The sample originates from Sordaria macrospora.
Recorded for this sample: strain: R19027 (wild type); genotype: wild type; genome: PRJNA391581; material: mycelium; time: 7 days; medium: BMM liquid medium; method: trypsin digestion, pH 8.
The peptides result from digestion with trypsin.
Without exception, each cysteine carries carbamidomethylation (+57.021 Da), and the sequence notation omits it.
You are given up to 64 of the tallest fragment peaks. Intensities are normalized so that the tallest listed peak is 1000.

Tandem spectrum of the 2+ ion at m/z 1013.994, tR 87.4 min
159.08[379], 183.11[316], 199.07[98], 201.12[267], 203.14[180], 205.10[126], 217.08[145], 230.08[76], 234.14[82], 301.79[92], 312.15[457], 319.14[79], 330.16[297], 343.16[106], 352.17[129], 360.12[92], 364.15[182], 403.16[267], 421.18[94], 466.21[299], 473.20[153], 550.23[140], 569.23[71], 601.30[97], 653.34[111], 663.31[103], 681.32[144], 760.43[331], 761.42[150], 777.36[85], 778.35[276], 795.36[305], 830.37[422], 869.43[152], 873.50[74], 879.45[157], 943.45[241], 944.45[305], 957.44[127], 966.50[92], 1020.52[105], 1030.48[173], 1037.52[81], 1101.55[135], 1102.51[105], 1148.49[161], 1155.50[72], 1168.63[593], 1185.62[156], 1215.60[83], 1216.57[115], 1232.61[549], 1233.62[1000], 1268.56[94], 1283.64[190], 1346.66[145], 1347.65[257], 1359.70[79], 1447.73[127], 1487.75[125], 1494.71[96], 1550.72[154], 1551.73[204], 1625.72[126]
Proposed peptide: LSEFGFNPDM(+15.99)IKNDISAL
Posterior probability: 99%
PTMs: oxidation on M10; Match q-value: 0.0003; Observed mass: 2025.973 Da
Peak annotations:
183.11 b2-H2O
201.12 b2
203.14 y2
312.15 b3-H2O
319.14 int(GFN)
330.16 b3
343.16 int(NDI)
352.17 int(FGF)
360.12 int(PDM(+15.99))
364.15 int(SEF)
466.21 int(FGFN)
473.20 int(PDM(+15.99)I)
601.30 int(PDM(+15.99)IK)
663.31 b6-H2O
681.32 b6
760.43 y7
777.36 b7-H2O
778.35 b7-NH3
795.36 b7
869.43 b15 2+
873.50 y8
957.44 y17 2+
1020.52 y9
1168.63 y11-CH4SO
1215.60 y11-NH3
1232.61 y11
1346.66 y12
1550.72 y14
1551.73 y14 M+1